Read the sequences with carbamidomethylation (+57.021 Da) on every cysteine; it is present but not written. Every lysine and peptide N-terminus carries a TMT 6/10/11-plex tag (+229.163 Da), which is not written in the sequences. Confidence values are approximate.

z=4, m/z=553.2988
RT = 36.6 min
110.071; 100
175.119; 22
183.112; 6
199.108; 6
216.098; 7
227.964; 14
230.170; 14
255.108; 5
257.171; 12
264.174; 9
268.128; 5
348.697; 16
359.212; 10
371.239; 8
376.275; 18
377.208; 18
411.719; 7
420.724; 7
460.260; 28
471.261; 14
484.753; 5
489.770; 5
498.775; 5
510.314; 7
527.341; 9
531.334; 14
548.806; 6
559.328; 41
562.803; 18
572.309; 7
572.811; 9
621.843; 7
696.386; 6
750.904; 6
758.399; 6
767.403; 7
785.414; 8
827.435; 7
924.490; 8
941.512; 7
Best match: ETVHGSQVTTPTSEPVRR
Certainty: confident, 99%
Molecular formula: C90[13C]4H157N28[15N]O32
Calculated mass: 2209.1654 Da
Precursor error: +0.3 ppm
Intensity explained: 75%
Bond coverage: 11 of 17
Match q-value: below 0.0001
Protein match: LEM domain-containing protein Bocksbeutel (bocks, Q709R6)
Position in protein: 65-82
Protein's organism: Drosophila melanogaster
Precursor neutral mass: 2209.166 Da
Residues whose order the peaks leave open: P11-E14, P15-R17
Labelled peaks: y1+ = 175.119, y4+ = 527.341, y4++ = 264.174, y8+ = 941.512, y8++ = 471.261, y10++ = 572.309, y11++ = 621.843, b1+ = 359.212, b2+ = 460.260, b3+ = 559.328, b4+ = 696.386, b4++ = 348.697, b5++ = 377.208, b6++ = 420.724, b7++ = 484.753, y4-NH3+ = 510.314, y7-NH3+ = 827.435, y8-NH3+ = 924.490, b6-H2O++ = 411.719, a3+ = 531.334, int(TP) = 199.108, int(SQ) = 216.098, imm H = 110.071, intact tag = 230.170, y10++ iso1 = 572.811

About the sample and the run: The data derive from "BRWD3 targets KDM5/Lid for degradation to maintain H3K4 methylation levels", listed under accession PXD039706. The sample analysed here came from Drosophila melanogaster. Experimental condition: material: embryos; time: 18-24 h after egg laying; extract: anti-HA immunoprecipitation; mixed conditions: BRWD3-HA IP and Oregon-R control IP, 3 replicates each. Enzyme used for proteolysis: trypsin. Spectra from Orbitrap Fusion, fragmentation method HCD.